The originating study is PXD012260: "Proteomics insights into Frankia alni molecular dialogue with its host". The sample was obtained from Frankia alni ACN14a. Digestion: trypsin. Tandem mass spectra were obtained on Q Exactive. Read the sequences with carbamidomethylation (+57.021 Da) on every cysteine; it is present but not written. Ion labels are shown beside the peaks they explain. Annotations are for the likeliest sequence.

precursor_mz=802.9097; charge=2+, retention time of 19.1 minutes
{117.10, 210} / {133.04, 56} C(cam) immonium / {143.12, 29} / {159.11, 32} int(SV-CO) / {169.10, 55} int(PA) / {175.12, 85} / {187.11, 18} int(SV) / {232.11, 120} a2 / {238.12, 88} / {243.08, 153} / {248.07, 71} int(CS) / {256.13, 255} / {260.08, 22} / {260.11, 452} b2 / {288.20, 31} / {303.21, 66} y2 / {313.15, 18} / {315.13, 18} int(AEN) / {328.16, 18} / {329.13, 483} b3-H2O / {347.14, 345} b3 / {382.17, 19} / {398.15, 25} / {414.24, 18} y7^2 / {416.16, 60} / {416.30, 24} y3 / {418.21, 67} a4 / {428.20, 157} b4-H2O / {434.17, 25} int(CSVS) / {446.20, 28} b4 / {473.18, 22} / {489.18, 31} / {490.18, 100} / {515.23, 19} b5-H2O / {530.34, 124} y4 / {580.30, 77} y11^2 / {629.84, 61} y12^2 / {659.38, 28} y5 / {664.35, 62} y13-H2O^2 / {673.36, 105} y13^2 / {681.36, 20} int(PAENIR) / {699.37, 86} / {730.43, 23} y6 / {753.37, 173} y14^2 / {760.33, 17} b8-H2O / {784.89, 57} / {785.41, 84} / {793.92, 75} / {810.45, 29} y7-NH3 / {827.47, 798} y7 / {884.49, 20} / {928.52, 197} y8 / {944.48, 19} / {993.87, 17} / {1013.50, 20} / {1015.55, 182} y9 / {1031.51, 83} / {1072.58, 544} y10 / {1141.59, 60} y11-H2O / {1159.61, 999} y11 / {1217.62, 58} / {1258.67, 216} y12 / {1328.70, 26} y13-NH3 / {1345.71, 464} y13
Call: VCSVSGSTPAENIRK
Estimated confidence: 99%
Modifications: only the fixed ones | Molecular formula: C65H113N21O24S | Calculated mass: 1603.7988 Da | Precursor error: +3.8 ppm | Share of listed intensity explained: 79% | Bonds covered: 13 of 14 | Species: Frankia alni | Observed mass: 1603.805 Da | Order not fixed by the main ion series: R14-K15